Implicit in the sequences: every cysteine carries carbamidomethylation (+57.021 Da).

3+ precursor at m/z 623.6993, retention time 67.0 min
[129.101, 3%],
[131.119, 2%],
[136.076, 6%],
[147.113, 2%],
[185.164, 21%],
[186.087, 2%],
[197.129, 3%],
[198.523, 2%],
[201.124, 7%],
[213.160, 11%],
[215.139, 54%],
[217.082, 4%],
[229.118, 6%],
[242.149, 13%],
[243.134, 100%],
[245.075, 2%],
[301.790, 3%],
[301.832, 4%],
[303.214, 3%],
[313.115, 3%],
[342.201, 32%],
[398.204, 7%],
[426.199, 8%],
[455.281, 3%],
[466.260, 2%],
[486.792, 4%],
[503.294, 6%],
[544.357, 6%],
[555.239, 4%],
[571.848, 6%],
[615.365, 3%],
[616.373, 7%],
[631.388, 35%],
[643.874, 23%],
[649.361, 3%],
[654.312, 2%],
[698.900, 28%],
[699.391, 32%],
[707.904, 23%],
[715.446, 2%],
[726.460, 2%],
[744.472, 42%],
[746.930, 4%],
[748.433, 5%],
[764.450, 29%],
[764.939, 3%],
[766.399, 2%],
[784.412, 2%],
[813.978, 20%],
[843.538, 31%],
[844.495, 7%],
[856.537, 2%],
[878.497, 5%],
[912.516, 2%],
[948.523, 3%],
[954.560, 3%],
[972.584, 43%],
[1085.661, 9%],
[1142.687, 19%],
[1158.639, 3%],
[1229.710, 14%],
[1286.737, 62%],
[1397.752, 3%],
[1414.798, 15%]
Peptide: IEVIQGSGLEVLSQLRK, very strong
Modifications: none
Formula: C82H145N23O26
Theoretical neutral mass: 1868.0731 Da
Precursor error: +1.6 ppm
Matched intensity: 87%
Bond coverage: 15 of 16
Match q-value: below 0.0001
Precursor neutral mass: 1868.076 Da
Fragment annotation: 129.101 (y1-H2O), 147.113 (y1), 185.164 (internal VI-CO), 186.087 (internal QG), 201.124 (internal LS), 213.160 (internal VI), 215.139 (a2), 229.118 (internal EV), 242.149 (internal IQ), 243.134 (b2), 303.214 (y2), 342.201 (b3), 455.281 (b4), 486.792 (y8++), 544.357 (y4), 571.848 (y10++), 615.365 (y11++), 631.388 (y5), 643.874 (y12++), 698.900 (y13-H2O++), 699.391 (y13-NH3++), 707.904 (y13++), 726.460 (y6-H2O), 744.472 (y6), 764.450 (y14++), 766.399 (b8-H2O), 784.412 (b8), 813.978 (y15++), 843.538 (y7), 878.497 (y16++), 954.560 (y8-H2O), 972.584 (y8), 1085.661 (y9), 1142.687 (y10), 1229.710 (y11), 1286.737 (y12), 1414.798 (y13)

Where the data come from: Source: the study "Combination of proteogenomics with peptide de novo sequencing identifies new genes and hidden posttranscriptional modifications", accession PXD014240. The sample comes from Sordaria macrospora. The sample: strain: R19027 (wild type); genotype: wild type; genome: PRJNA391581; material: mycelium; time: 7 days; medium: BMM liquid medium; method: trypsin digestion, pH 8. Enzymatic digestion was performed using trypsin.